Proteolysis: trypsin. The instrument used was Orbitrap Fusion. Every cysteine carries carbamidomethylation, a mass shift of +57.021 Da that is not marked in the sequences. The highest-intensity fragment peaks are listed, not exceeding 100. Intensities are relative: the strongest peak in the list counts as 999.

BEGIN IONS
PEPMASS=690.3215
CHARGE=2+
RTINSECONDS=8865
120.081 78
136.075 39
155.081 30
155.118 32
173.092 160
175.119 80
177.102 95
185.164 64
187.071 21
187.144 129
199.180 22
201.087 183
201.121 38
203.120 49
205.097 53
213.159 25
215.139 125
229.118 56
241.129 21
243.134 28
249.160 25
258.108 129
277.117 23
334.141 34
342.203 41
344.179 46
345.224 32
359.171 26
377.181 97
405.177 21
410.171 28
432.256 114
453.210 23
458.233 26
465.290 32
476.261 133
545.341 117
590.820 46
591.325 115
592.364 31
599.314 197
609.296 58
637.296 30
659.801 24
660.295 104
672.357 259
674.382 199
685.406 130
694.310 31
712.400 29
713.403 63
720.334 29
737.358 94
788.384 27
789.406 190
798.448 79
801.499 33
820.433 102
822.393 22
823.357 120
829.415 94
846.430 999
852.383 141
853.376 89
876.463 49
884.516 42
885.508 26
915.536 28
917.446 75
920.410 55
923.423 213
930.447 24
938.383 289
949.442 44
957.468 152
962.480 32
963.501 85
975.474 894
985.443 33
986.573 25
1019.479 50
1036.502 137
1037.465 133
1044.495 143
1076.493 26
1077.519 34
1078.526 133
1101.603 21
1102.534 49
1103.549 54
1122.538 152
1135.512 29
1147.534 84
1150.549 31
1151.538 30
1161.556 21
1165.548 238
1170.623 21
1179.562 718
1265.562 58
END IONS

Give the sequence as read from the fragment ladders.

Given a precursor m/z of 690.3215 and a charge of 2+, the neutral mass equals 1378.628 Da.

y ladder as read from the C-terminus, with water plus a proton (19.018) as the base:
y1 175.119: +156.101 = R
y3 345.224: +170.105 = a gap, perhaps A + V, or G + L/I
y4 432.256: +87.032 = S
y5 545.341: +113.085 = L/I
y6 674.382: +129.041 = E
y7 789.406: +115.024 = D
y8 846.430: +57.024 = G
y9 975.474: +129.044 = E
y10 1122.538: +147.064 = F
y11 1179.562: +57.024 = G
Delta mass, final y ion to intact peptide (MH+): 200.07 = a gap, perhaps A + E

Take a proton (1.007) as the start and read the b series from the N-terminus:
b2 201.087: +200.080 = a gap, perhaps A + E
b3 258.108: +57.021 = G
b4 405.177: +147.069 = F

These singly charged ions give only part of the sequence: [200.080 Da]GFEGDELS[170.105 Da]R. Each L may be isoleucine.

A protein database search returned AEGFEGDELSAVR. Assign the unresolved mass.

Gap 200.080 -> AE (200.080)
Gap 170.105 -> AV (170.106)
Calculated mass 1378.636 Da; observed 1378.628 Da.

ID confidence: highly likely
Fragment assignments: 175.12 y1, 345.22 y3, 432.26 y4, 545.34 y5, 674.38 y6, 789.41 y7, 846.43 y8, 975.47 y9, 1122.54 y10, 1179.56 y11, 201.09 b2, 258.11 b3, 405.18 b4, 957.47 y9-H2O, 1161.56 y11-H2O, 173.09 a2, 377.18 a4, 177.10 int(GF-CO), 187.07 int(EG), 201.12 int(LS), 205.10 int(GF), 215.14 int(EL-CO), 243.13 int(EL), 277.12 int(FE), 334.14 int(EGF), 120.08 imm. F